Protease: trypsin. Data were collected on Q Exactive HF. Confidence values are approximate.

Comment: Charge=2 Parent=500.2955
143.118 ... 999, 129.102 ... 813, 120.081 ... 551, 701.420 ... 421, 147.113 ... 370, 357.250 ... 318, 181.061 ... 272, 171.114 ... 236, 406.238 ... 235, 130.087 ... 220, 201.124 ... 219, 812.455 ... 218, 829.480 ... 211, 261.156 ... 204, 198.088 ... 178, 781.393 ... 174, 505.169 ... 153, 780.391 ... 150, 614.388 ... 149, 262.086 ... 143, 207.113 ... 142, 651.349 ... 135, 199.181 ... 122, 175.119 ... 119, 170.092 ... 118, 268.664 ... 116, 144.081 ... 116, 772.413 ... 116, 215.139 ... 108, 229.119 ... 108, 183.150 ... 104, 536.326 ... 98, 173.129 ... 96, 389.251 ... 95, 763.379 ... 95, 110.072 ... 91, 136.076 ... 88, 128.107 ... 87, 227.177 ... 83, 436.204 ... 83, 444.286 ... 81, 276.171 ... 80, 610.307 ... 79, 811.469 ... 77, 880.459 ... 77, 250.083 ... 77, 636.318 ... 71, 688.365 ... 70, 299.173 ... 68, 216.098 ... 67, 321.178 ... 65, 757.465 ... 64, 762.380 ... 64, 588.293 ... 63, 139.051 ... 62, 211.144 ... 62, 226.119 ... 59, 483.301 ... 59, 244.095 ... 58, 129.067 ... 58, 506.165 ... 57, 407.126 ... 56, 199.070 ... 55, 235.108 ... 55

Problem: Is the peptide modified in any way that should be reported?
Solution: No modifications to list.

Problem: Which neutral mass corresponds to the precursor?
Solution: A neutral mass of 998.576 Da follows from (m/z − 1.00728) × 2.

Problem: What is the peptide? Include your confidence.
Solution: GIQSLGSPIK, probability 99%

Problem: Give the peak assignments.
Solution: [(147.11, "y1"), (357.25, "y3"), (444.29, "y4"), (614.39, "y6"), (701.42, "y7"), (829.48, "y8"), (171.11, "b2"), (299.17, "b3"), (129.10, "y1-H2O"), (130.09, "y1-NH3"), (811.47, "y8-H2O"), (812.46, "y8-NH3"), (406.24, "y8-H2O++"), (143.12, "a2")]